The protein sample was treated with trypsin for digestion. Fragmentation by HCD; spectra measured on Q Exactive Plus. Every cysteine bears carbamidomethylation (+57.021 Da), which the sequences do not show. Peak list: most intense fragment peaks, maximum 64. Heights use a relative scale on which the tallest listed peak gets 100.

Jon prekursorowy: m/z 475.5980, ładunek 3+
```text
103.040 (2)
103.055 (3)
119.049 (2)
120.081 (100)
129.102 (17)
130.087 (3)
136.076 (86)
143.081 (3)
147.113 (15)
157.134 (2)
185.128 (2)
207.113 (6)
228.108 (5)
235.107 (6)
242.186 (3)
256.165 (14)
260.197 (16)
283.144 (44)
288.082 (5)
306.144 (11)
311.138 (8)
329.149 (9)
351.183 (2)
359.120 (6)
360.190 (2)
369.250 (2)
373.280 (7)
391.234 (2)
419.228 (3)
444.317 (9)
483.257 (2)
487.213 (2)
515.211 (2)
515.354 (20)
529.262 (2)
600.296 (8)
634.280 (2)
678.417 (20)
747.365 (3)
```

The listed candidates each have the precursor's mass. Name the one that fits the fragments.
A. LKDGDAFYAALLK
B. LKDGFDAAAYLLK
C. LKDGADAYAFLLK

LKDGDAFYAALLK, option A. The counts of b and y ions that match are 10 for A, 6 for B and 5 for C.

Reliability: 0.99
Matched peaks: 120.08 = imm(F); 129.10 = y1-18; 130.09 = y1-17; 136.08 = imm(Y); 143.08 = internal AA; 147.11 = y1; 157.13 = internal AL-28; 185.13 = internal AL; 207.11 = internal YA-28; 235.11 = internal YA; 242.19 = b2; 256.17 = internal AAL; 260.20 = y2; 283.14 = internal FY-28; 288.08 = internal DGD; 306.14 = internal YAA; 311.14 = internal FY; 359.12 = internal DGDA; 369.25 = internal AALL; 373.28 = y3; 419.23 = internal YAAL; 444.32 = y4; 515.35 = y5; 529.26 = b5; 600.30 = b6; 678.42 = y6; 747.37 = b7